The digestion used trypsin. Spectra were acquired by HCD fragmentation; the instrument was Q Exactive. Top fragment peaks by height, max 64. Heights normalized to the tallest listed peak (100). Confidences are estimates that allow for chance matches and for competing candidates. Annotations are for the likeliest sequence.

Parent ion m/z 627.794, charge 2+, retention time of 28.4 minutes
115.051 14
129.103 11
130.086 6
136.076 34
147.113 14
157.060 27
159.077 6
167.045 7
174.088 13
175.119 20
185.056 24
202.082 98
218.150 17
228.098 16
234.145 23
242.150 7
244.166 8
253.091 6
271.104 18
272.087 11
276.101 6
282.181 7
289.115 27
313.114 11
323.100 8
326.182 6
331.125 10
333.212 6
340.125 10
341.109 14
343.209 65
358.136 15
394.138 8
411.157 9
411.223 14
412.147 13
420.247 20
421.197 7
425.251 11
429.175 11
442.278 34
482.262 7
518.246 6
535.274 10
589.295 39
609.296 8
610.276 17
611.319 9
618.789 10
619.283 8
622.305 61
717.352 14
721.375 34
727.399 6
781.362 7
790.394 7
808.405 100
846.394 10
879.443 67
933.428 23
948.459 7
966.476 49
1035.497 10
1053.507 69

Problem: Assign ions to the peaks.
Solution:
147.113 → y1 +K
234.145 → y2 +S
333.212 → y3 +V
420.247 → y4 +S
535.274 → y5 +D
622.305 → y6 +S
721.375 → y7 +V
808.405 → y8 +S
879.443 → y9 +A
966.476 → y10 +S
1053.507 → y11 +S
202.082 → b2 +SN
289.115 → b3 +S
129.103 → y1-H2O
130.086 → y1-NH3
518.246 → y5-NH3
790.394 → y8-H2O
948.459 → y10-H2O
1035.497 → y11-H2O
185.056 → b2-NH3
271.104 → b3-H2O
272.087 → b3-NH3
358.136 → b4-H2O
429.175 → b5-H2O
174.088 → a2
618.789 → prec-H2O 2+
619.283 → prec-NH3 2+
159.077 → internal-SA

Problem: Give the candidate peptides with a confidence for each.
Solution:
#1 SNSSASVSDSVSK (confidence 0.99)

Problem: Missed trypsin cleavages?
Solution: No missed cleavages.